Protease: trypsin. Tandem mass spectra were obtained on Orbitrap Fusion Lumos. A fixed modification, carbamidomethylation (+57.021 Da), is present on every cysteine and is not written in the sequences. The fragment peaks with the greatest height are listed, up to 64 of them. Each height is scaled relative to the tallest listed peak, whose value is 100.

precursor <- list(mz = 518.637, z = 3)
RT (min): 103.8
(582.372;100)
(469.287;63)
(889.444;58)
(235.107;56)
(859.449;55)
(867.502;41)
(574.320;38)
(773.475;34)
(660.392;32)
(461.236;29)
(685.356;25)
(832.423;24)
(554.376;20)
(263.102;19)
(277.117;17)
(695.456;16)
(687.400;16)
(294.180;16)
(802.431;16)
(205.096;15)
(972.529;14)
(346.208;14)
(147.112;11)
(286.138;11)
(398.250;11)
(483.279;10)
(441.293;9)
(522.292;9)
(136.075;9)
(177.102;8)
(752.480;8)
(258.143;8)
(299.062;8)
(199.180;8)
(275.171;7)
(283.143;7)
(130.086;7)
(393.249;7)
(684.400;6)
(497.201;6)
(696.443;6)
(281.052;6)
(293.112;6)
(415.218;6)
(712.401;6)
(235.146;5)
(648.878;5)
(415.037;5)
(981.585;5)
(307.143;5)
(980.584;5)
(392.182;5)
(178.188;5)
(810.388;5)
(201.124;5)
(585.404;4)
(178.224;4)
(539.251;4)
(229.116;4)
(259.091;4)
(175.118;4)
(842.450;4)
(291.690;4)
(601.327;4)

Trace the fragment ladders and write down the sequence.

The precursor's neutral mass is 1552.889 Da, given m/z 518.637 and charge 3+.

y series (read from the C-terminus; start 19.018, water plus a proton):
y1 147.112: +128.094 = K
y2 275.171: +128.059 = Q
y3 346.208: +71.037 = A
y4 461.236: +115.028 = D
y5 574.320: +113.084 = L/I
y6 687.400: +113.080 = L/I
y7 802.431: +115.031 = D
y8 859.449: +57.018 = G
y9 972.529: +113.080 = L/I
Between the last y ion and the whole peptide (MH+): 581.37 = a gap of unknown composition

b series, read from the N-terminus, starting from a proton (1.007):
b ion 398.250: +397.243 = a gap of unknown composition
b ion 469.287: +71.037 = A
b ion 582.372: +113.085 = L/I
b ion 695.456: +113.084 = L/I
b ion 752.480: +57.024 = G
b ion 867.502: +115.022 = D
b ion 980.584: +113.082 = L/I

The steps fix <397.243>ALLGDLLDAQK, where a mass stands for residues that they leave open. Any L could be I.

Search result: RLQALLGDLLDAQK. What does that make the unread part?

RLQ accounts for the 397.243 gap (calc. 397.244).
Whole peptide: calculated 1552.894 Da, measured 1552.889.

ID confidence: firm
Annotated peaks: 130.09: y1-NH3, 147.11: y1, 201.12: internal DL-CO, 229.12: internal DL, 235.15: b4++, 258.14: y2-NH3, 275.17: y2, 286.14: internal LGD, 291.69: b5++, 346.21: y3, 398.25: b3, 441.29: a4, 461.24: y4, 469.29: b4, 554.38: a5, 574.32: y5, 582.37: b5, 687.40: y6, 695.46: b6, 752.48: b7, 802.43: y7, 859.45: y8, 867.50: b8, 972.53: y9, 980.58: b9, 981.59: b9 M+1
Looks chimeric with: FGFYEVFK [z=2] - 205.10: b2, 294.18: y2, 393.25: y3, 522.29: y4, 685.36: y5, 832.42: y6, 889.44: y7